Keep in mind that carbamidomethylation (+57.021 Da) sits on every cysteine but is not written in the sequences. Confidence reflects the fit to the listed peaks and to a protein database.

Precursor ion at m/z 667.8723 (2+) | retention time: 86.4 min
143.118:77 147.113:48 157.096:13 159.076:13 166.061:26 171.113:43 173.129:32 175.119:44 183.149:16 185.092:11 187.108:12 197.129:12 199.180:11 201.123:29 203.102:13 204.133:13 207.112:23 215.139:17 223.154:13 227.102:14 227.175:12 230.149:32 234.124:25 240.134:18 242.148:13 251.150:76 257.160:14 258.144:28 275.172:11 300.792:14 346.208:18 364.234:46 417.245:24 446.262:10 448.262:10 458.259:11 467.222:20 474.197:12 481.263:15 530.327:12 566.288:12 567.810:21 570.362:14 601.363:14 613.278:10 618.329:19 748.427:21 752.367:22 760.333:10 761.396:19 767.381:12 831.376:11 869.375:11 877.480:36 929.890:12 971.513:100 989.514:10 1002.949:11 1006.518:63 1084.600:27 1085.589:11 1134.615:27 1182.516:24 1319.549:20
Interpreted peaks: y1 +K at 147.113, y2 +Q at 275.172, y3 +A at 346.208, y4 +A at 417.245, y5 +L at 530.327, y6 +A at 601.363, y7 +F at 748.427, y8 +E at 877.480, y9 +E at 1006.518, y10 +K at 1134.615, y10^2 at 567.810, y11^2 +T at 618.329, b2 +VT at 201.123, b4 +KE at 458.259, b9 at 989.514, y2-18 at 257.160, y2-17 at 258.144, b9-18 at 971.513, a2 at 173.129
Sequences that fit:
1) VTKEEFALAAQK, 99%
Modifications: none | Formula: C60H99N15O19 | Calculated mass: 1333.7242 Da | Matched intensity: 37% | Bond coverage: 11 of 11 | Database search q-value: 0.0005 | Source protein: Electrogenic aspartate/glutamate antiporter SLC25A13, mitochondrial (Slc25a13, F1LZW6) | Location: 249-260 | Neutral mass: 1333.730 Da | Peptide ends: one end was not made by the enzyme | Order not shown by the fragments: none

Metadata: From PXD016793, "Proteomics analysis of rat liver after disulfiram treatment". Sample: Rattus norvegicus. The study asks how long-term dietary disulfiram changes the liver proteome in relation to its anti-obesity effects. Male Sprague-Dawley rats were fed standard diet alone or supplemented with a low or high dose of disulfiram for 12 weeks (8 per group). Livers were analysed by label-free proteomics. Sample details: strain: Sprague-Dawley; material: liver; treatment: disulfiram; dose: 100 mg/kg body weight; medium: standard diet; time: 12 weeks. Protease: trypsin. Spectra from Q Exactive, fragmentation method HCD.